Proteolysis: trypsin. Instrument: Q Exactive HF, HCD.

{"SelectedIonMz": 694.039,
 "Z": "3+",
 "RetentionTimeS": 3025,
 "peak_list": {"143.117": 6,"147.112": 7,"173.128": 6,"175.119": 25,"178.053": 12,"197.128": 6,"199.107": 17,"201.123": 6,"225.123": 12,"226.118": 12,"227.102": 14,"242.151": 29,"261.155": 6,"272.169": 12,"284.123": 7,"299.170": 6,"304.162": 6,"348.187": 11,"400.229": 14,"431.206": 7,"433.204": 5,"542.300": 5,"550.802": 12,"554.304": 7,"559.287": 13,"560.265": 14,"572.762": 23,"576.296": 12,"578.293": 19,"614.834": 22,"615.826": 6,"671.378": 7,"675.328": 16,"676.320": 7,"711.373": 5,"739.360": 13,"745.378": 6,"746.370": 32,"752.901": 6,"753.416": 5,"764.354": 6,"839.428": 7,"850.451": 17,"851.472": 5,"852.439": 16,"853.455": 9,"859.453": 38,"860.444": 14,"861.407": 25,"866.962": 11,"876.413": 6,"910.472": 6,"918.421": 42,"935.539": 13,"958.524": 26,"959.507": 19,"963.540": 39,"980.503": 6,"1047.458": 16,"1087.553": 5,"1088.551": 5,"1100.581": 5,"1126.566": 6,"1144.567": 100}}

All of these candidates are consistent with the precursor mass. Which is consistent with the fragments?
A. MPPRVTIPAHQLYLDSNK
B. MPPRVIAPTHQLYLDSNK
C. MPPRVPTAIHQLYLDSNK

The peptide is MPPRVPTAIHQLYLDSNK (C). b and y ion matches: 15 for A, 15 for B and 17 for C.

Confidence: 99%
Fragment assignments: 147.112: y1, 261.155: y2, 348.187: y3, 576.296: y5, 739.360: y6, 852.439: y7, 980.503: y8, 559.287: y9^2, 615.826: y10^2, 850.451: b8, 963.540: b9, 550.802: b10^2, 614.834: b11^2, 671.378: b12^2, 752.901: b13^2, 866.962: b15^2, 910.472: b16^2